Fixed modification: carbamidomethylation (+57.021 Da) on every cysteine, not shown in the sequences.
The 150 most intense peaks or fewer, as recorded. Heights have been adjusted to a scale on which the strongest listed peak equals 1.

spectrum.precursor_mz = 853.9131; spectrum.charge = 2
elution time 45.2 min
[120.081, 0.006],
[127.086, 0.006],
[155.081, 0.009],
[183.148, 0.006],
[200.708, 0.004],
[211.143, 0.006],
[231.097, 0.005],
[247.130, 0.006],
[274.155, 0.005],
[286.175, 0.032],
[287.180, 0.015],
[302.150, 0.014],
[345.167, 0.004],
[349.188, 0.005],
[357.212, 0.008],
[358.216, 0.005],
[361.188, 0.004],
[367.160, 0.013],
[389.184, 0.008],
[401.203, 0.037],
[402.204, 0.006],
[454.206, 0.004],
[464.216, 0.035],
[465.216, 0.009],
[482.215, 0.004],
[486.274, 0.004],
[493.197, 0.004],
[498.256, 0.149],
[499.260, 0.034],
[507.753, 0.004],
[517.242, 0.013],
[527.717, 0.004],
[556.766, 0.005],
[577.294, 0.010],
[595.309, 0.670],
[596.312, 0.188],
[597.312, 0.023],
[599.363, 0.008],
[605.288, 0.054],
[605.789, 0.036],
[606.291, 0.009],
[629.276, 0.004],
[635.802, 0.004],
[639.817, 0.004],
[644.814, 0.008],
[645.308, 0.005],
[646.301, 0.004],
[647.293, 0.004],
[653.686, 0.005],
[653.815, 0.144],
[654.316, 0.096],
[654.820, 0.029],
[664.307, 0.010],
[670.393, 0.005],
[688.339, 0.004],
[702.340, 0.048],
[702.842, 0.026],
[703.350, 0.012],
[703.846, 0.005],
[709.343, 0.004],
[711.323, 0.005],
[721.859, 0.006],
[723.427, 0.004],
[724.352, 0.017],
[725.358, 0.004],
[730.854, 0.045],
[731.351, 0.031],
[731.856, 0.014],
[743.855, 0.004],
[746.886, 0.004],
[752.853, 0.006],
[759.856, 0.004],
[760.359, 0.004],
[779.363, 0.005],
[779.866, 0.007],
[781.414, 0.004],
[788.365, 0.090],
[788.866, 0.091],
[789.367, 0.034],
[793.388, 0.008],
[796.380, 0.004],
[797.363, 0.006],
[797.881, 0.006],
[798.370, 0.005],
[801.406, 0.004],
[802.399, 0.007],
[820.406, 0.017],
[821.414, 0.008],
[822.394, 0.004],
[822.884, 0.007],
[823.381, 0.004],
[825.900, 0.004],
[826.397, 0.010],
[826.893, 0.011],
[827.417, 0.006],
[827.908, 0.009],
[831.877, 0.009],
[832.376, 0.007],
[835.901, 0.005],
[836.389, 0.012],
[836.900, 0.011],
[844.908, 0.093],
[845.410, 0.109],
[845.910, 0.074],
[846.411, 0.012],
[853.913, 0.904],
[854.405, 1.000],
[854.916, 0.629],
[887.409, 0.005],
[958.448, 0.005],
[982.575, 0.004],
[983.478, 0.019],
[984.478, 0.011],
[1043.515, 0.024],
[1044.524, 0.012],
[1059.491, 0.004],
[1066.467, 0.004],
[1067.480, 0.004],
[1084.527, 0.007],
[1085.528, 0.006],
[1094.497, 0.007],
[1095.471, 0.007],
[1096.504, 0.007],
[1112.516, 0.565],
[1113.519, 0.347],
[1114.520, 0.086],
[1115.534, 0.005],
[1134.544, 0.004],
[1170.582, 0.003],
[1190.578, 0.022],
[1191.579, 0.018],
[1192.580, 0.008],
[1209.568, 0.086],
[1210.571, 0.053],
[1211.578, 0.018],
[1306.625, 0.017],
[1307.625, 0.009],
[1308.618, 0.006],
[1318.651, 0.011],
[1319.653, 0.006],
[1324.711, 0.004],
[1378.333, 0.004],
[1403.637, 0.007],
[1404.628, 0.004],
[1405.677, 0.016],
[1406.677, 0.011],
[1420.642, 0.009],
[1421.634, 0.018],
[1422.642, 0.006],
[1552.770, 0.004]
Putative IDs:
#1 GPFSQFRYEPPPGDL - near certain, 99%
Mods: none
Formula: C80H111N19O23
Calculated mass: 1705.8100 Da
Precursor mass error: +1.0 ppm
Explained intensity: 69%
Observed mass: 1705.812 Da
Residues the ladder does not order: G1-P2
Identified fragments: 247.13 [y2]; 401.20 [y4]; 498.26 [y5]; 595.31 [y6]; 724.35 [y7]; 887.41 [y8]; 1043.52 [y9]; 1190.58 [y10]; 1318.65 [y11]; 1405.68 [y12]; 155.08 [b2]; 302.15 [b3]; 389.18 [b4]; 517.24 [b5]; 664.31 [b6]; 820.41 [b7]; 983.48 [b8]; 1112.52 [b9]; 556.77 [b9^2]; 1209.57 [b10]; 605.29 [b10^2]; 1306.63 [b11]; 653.82 [b11^2]; 702.34 [b12^2]; 730.85 [b13^2]; 788.37 [b14^2]; 577.29 [y6-H2O]; 646.30 [b6-H2O]; 802.40 [b7-H2O]; 1094.50 [b9-H2O]; 644.81 [b11-H2O^2]; 779.36 [b14-H2O^2]; 127.09 [a2]; 274.16 [a3]; 361.19 [a4]; 1084.53 [a9]; 844.91 [p-H2O^2]; 853.91 [p^2]; 349.19 [internal-PPPG]; 367.16 [internal-PPGD]; 464.22 [internal-PPPGD]; 120.08 [immonium F]; 402.20 [y4+i]; 465.22 [internal-PPPGD+i]; 499.26 [y5+i]; 596.31 [y6+i]; 597.31 [y6+2i]; 605.79 [b10^2+i]; 606.29 [b10^2+2i]; 654.32 [b11^2+i]; 654.82 [b11^2+2i]; 702.84 [b12^2+i]; 703.35 [b12^2+2i]; 703.85 [b12^2+3i]; 725.36 [y7+i]; 731.35 [b13^2+i]; 731.86 [b13^2+2i]; 779.87 [b14-H2O^2+i]; 788.87 [b14^2+i]; 789.37 [b14^2+2i]; 821.41 [b7+i]; 845.41 [p-H2O^2+i]; 845.91 [p-H2O^2+2i]; 846.41 [p-H2O^2+3i]; 984.48 [b8+i]; 1044.52 [y9+i]; 1085.53 [a9+i]; 1113.52 [b9+i]; 1114.52 [b9+2i]; 1191.58 [y10+i]; 1192.58 [y10+2i]; 1210.57 [b10+i]; 1211.58 [b10+2i]; 1307.63 [b11+i]; 1308.62 [b11+2i]; 1319.65 [y11+i]; 1406.68 [y12+i]

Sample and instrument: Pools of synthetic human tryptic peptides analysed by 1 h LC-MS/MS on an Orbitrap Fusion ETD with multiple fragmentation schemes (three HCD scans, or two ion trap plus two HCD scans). Sample conditions: run type: standard. Precursor fragmentation: HCD. These are synthetic peptides, not a digest.